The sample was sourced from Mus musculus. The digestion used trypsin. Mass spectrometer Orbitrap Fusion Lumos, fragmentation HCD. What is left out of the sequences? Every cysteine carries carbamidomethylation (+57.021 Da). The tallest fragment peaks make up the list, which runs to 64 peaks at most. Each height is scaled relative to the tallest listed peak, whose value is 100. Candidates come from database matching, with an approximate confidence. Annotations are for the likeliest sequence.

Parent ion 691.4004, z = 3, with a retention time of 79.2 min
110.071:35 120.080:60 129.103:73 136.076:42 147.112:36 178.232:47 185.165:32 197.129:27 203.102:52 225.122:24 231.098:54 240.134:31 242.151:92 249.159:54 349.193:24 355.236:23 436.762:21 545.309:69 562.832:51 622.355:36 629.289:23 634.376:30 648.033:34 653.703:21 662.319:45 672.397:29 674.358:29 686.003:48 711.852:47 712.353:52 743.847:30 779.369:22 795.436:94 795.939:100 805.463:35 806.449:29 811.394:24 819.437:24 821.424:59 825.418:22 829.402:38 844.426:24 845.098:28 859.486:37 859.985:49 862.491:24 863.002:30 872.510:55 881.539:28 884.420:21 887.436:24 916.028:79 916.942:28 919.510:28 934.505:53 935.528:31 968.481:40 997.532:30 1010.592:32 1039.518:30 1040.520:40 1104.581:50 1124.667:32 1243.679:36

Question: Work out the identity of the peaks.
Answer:
120.080 → immonium F
129.103 → y1-H2O
147.112 → y1
225.122 → b2-NH3
242.151 → b2
349.193 → y3
355.236 → b3
545.309 → y5
634.376 → b11++
653.703 → y17+++
795.436 → y14++
795.939 → y14++ iso1
805.463 → y7
859.486 → y15++
859.985 → y15++ iso1
862.491 → b15++
881.539 → b8
916.028 → y16++
919.510 → b16-NH3++
934.505 → y8
1010.592 → b9

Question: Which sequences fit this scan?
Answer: IQLKPTSIEKEIFPVMAK
ID confidence: near certain